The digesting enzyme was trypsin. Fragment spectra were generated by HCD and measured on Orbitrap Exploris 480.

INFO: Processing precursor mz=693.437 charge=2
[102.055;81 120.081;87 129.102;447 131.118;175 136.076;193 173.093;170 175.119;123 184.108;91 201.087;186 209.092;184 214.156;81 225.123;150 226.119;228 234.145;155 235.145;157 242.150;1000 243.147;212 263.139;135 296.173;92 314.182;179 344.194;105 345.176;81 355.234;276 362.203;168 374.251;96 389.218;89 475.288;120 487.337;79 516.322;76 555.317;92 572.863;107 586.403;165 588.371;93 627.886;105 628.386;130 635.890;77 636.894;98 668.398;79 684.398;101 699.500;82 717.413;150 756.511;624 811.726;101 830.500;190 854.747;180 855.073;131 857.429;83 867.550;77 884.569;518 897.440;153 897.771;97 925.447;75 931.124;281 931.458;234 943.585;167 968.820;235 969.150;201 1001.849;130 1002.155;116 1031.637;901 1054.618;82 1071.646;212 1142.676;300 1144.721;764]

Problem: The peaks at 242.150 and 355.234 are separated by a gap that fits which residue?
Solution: The gap amounts to 113.084; the matching residue is leucine or isoleucine (L/I) at residue mass 113.084.

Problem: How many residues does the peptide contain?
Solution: A total of 12 residues.

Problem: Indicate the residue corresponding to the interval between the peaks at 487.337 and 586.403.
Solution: The gap is 99.066, which matches valine (V), residue mass 99.068.

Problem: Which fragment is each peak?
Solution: 175.12 y1 | 374.25 y3 | 487.34 y4 | 586.40 y5 | 756.51 y7 | 884.57 y8 | 1031.64 y9 | 516.32 y9 2+ | 1144.72 y10 | 572.86 y10 2+ | 636.89 y11 2+ | 242.15 b2 | 355.23 b3 | 867.55 y8-NH3 | 628.39 y11-NH3 2+ | 225.12 b2-NH3 | 214.16 a2 | 389.22 int. QIF | 120.08 imm. F

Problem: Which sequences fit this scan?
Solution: IQIFQGIVIAKR - 0.99
Likely also present: NKAQLIELIQSK (2+), giving 234.15 y2 | 243.15 b2 | 314.18 b3 | 362.20 y3 | 475.29 y4 | 588.37 y5 | 717.41 y6 | 830.50 y7 | 943.59 y8 | 1071.65 y9 | 1142.68 y10